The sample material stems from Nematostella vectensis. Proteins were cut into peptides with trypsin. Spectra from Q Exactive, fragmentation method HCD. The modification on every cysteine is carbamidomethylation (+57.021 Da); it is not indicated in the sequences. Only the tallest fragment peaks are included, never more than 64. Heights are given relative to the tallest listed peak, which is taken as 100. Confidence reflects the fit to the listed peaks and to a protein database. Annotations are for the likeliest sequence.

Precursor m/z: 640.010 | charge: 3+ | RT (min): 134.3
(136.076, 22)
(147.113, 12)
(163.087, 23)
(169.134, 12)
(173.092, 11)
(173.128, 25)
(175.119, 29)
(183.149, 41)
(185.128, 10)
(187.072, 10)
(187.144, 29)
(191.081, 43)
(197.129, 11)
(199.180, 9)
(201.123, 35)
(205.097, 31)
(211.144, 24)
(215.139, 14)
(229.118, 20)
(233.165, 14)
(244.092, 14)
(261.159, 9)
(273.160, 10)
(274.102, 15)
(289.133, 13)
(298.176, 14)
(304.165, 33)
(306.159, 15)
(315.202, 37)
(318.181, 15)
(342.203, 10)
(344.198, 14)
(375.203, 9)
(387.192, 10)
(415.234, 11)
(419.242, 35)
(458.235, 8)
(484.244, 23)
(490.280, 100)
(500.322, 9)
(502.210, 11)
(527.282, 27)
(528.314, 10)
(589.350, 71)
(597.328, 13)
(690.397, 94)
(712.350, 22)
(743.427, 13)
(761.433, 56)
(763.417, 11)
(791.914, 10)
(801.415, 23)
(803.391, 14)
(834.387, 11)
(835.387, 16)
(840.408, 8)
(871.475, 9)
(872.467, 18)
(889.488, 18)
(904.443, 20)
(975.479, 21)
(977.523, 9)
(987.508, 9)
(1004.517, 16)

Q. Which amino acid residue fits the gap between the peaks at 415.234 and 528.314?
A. The two peaks differ by 113.080; this matches leucine or isoleucine (L/I), residue mass 113.084.

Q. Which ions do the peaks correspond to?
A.
ion	m/z
y(1)	175.12
y(2)	306.16
y(3)	419.24
y(4)	490.28
y(5)	589.35
y(6)	690.40
y(7)	761.43
y(8)	889.49
y(9)	1004.52
b(2)	205.10
b(3)	318.18
b(4)	415.23
b(5)	528.31
b(8)	801.42
y(2)-NH3	289.13
y(7)-H2O	743.43
y(8)-H2O	871.48
y(8)-NH3	872.47
y(15)-H2O++	791.91
a(5)	500.32
internal AT	173.09
internal LS-CO	173.13
internal LP-CO	183.15
internal AL	185.13
internal GE	187.07
internal LS	201.12
internal LP	211.14
internal LD	229.12
internal DQ	244.09
internal SGE	274.10
internal PLS	298.18
internal PLSGE	484.24
internal PLSGEL	597.33

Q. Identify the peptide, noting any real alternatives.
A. FGLPLSGELDQATVALMR
Assignment confidence: very high, 99%

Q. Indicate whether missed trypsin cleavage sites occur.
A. There are none.